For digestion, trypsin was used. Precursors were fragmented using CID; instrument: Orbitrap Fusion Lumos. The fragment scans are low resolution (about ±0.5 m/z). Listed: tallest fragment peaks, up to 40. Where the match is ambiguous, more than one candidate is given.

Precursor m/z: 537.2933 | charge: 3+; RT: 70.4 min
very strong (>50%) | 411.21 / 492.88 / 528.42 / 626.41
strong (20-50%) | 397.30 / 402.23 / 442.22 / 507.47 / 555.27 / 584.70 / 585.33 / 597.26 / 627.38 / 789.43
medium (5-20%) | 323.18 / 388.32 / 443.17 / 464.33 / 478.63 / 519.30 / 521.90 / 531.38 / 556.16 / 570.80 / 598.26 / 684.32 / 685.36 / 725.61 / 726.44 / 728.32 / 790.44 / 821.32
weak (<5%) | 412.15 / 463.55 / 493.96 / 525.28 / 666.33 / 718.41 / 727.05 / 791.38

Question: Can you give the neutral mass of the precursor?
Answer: 1608.858 Da [(m/z − 1.00728) × 3].

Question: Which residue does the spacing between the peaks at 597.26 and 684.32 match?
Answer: The gap amounts to 87.06; the matching residue is serine (S) at residue mass 87.03.

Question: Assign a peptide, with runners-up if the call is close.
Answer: {"[TMTpro]-YESHYALPLGR": "secure"}

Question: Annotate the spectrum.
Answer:
b(6)^2+	528.42
b(4)^2+	411.21
b(5)^2+	492.88
y(6)	626.41
y(9)^2+	507.47
y(4)	442.22
y(7)	789.43
b(2)	597.26
b(7)^2+	584.70
y(5)	555.27
y(6) iso1	627.38
parent-H2O^3+	531.38
b(3)	684.32
y(7) iso1	790.44
y(4) iso1	443.17
b(4)	821.32
b(6)-H2O^2+	519.30
b(3) iso1	685.36
b(2) iso1	598.26
y(5) iso1	556.16
b(3)-H2O	666.33
b(10)^2+	718.41

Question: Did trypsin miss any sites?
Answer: Zero.

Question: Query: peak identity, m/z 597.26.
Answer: m/z 597.26 is labelled b(2), which refers to the first 2 residues (YE), charge 1+.

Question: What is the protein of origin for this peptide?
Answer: Small ribosomal subunit protein eS8 (Rps8, P62242), residues 113 to 123.

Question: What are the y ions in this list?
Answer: y4, y5, y6, y7 and y9.